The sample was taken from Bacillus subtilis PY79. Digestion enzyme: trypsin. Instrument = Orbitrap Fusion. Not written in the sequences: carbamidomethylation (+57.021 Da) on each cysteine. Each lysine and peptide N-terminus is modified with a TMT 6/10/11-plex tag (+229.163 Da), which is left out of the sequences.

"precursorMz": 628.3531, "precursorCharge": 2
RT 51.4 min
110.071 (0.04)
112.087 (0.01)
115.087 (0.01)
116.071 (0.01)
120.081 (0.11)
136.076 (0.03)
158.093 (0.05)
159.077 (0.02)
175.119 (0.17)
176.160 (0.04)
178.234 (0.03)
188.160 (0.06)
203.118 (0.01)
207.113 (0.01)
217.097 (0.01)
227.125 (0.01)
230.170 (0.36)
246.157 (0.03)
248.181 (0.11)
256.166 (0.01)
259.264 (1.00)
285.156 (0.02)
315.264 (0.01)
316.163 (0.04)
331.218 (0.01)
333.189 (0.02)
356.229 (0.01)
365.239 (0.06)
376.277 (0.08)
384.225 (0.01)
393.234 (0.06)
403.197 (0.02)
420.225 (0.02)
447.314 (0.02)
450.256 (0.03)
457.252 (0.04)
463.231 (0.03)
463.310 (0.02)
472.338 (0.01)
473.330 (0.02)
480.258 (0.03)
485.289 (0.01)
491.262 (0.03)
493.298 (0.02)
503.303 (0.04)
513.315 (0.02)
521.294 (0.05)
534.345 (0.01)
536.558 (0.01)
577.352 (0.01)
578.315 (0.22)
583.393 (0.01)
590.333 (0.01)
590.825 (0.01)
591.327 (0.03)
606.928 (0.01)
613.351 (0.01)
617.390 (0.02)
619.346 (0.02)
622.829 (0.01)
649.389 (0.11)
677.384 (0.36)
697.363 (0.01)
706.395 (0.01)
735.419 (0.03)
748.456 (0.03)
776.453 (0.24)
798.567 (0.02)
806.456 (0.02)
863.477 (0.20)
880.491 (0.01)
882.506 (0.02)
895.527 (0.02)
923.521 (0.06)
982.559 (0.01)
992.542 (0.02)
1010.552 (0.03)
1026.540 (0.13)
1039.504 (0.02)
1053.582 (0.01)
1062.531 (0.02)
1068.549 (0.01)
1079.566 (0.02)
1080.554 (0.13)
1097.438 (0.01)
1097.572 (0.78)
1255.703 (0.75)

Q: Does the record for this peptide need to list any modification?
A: No.

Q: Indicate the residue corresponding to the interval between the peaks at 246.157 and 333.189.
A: The spacing comes out at 87.032. That corresponds to serine (S), residue mass 87.032.

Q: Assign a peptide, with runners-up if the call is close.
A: YGAGVVFSAR (prob. 99%)

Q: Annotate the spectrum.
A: 175.119 is y1, 246.157 is y2, 333.189 is y3, 480.258 is y4, 735.419 is y7, 806.456 is y8, 863.477 is y9, 393.234 is b1, 450.256 is b2, 521.294 is b3, 578.315 is b4, 677.384 is b5, 776.453 is b6, 923.521 is b7, 1010.552 is b8, 158.093 is y1-NH3, 316.163 is y3-NH3, 463.231 is y4-NH3, 992.542 is b8-H2O, 365.239 is a1, 493.298 is a3, 649.389 is a5, 748.456 is a6, 895.527 is a7, 982.559 is a8, 619.346 is precursor-H2O 2+, 1255.703 is precursor, 256.166 is internal GVV, 285.156 is internal GAGV, 112.087 is imm(R-NH3), 120.081 is imm(F), 136.076 is imm(Y), 230.170 is tag ion